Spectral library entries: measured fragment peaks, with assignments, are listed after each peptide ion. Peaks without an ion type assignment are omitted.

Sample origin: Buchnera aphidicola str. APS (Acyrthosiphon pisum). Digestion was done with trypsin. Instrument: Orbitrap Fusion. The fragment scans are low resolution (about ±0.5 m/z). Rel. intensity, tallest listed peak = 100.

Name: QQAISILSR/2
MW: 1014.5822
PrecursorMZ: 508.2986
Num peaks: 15
157.11 19 y1-H2O
175.08 44 y1
229.18 13 a2
239.18 24 b2-H2O
240.18 34 b2-NH3
257.09 17 b2
262.14 20 y2
311.17 47 b3-NH3
375.25 27 y3
488.28 26 y4
499.44 95 precursor-H2O++
575.41 100 y5
576.47 14 y5 isotope
688.50 35 y6
759.61 55 y7
Reliability: confident, 99%

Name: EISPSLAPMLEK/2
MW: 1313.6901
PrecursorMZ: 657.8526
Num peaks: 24
129.10 31 y1-H2O
147.15 13 y1
215.13 85 a2
225.13 8 b2-H2O
243.15 28 b2
276.20 11 y2
312.25 27 b3-H2O
389.32 9 y3
493.40 58 y9++
536.87 11 y10++
599.45 10 a6 or y5-H2O
617.42 100 y5
618.37 19 y5 isotope
627.53 7 b6
688.43 51 y6
689.43 14 y6 isotope
801.56 30 y7
802.70 9 y7 isotope
888.63 47 y8
889.62 9 y8 isotope
985.62 54 y9
986.67 17 y9 isotope
1072.66 36 y10
1073.73 10 y10 isotope
Reliability: confident, 99%

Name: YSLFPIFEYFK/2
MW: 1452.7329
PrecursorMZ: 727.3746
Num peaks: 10
120.11 33 imm(F)
223.15 44 a2
233.12 63 b2-H2O
251.15 52 b2
346.20 67 b3-H2O
457.29 50 y3
472.58 34 y7++
586.42 30 y4
733.51 44 y5
943.51 100 y7
Reliability: confident, 99%